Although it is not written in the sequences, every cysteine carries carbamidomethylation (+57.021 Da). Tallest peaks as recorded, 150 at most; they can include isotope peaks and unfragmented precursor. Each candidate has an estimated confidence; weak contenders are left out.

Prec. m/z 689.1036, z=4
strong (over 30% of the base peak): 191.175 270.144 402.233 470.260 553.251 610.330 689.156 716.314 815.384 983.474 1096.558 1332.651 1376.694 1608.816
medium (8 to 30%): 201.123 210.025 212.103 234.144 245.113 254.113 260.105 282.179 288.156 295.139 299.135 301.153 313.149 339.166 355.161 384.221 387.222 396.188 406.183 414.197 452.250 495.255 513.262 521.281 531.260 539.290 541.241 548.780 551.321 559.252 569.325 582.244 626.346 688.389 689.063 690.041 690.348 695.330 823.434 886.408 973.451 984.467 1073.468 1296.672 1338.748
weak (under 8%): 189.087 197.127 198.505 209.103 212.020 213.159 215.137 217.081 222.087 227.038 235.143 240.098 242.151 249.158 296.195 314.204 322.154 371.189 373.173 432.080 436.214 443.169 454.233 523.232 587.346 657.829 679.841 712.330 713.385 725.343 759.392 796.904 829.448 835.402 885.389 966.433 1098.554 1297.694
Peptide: SSLVTVPSSTWPSQTVICNVAHPASK - very likely
PTMs: only the fixed ones; Molecular formula: C120H193N33O39S; Cleavages seen: 12 of 25; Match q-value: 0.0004; Residues whose order the peaks leave open: S1-L3, T5-V6, P7-W11, P12-Q14, T15-V16, N19-V20, P23-A24, S25-K26
Peak identities:
- 234.14: y2
- 270.14: b3-H2O
- 288.16: b3
- 295.14: int. PSQ-H2O
- 313.15: int. PSQ
- 373.17: int. PSST
- 384.22: y4-H2O
- 387.22: b4
- 402.23: y4
- 414.20: int. PSQT
- 470.26: b5-H2O
- 521.28: y5-H2O
- 539.29: y5
- 548.78: y10 2+
- 559.25: int. PSSTW
- 569.33: b6-H2O
- 587.35: b6
- 610.33: y6
- 823.43: y8
- 966.43: y9-NH3
- 983.47: y9
- 1096.56: y10
- 1296.67: y12
- 1608.82: y15

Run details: Source species: Mus musculus. The sample: strain: C57BL/6J; material: testis; time: 8 weeks of age; extract: calmodulin immunoprecipitation eluate. Enzyme used for proteolysis: trypsin. Measured on Q Exactive HF. Peaks come from MaxQuant's processed lists, in which most multiply charged fragments are given as 1+.